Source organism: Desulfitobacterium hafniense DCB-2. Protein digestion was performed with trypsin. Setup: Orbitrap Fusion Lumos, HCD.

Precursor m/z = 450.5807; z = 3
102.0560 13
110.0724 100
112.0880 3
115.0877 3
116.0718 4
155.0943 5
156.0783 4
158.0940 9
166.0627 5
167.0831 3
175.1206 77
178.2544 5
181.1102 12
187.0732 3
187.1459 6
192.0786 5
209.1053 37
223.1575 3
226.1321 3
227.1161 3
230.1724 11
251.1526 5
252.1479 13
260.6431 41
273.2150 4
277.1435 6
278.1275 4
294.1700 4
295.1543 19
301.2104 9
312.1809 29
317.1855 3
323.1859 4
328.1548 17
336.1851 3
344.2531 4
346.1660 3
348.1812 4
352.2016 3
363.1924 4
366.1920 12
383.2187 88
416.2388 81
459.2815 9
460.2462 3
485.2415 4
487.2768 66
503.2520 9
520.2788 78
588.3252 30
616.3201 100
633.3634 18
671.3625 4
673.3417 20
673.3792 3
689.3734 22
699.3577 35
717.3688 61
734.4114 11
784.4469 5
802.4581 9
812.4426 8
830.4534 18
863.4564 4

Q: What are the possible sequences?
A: [+229.1629]-ADAETLHAHR
Match confidence: 0.99

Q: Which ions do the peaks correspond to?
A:
| m/z | ion |
|---|---|
| 102.0560 | immonium E |
| 110.0724 | immonium H |
| 112.0880 | immonium R-NH3 |
| 158.0940 | y1-NH3 |
| 175.1206 | y1 |
| 181.1102 | internal HA-CO |
| 187.0732 | internal DA |
| 209.1053 | internal HA |
| 223.1575 | internal LH-CO |
| 230.1724 | whole tag |
| 251.1526 | internal LH |
| 260.6431 | y4^2+ |
| 273.2150 | a1 |
| 294.1700 | y2-H2O |
| 295.1543 | y2-NH3 |
| 301.2104 | b1 |
| 312.1809 | y2 |
| 317.1855 | y5^2+ |
| 346.1660 | internal HAH |
| 352.2016 | internal TLH |
| 366.1920 | y3-NH3 |
| 383.2187 | y3 |
| 416.2388 | b2 |
| 459.2815 | a3 |
| 487.2768 | b3 |
| 503.2520 | y4-NH3 |
| 520.2788 | y4 |
| 588.3252 | a4 |
| 616.3201 | b4 |
| 633.3634 | y5 |
| 689.3734 | a5 |
| 699.3577 | b5-H2O |
| 717.3688 | b5 |
| 734.4114 | y6 |
| 802.4581 | a6 |
| 812.4426 | b6-H2O |
| 830.4534 | b6 |
| 863.4564 | y7 |

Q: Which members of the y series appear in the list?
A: y1, y2, y3, y4, y5, y6 and y7.

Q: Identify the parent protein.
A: Rubrerythrin (Dhaf_2295, B8FT92), residues 47 to 56.

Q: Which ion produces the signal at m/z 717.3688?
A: m/z 717.3688 = b5; the first 5 residues (ADAET), charge 1+.

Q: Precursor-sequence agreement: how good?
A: Calculated m/z: 450.5756; error: +11.3 ppm.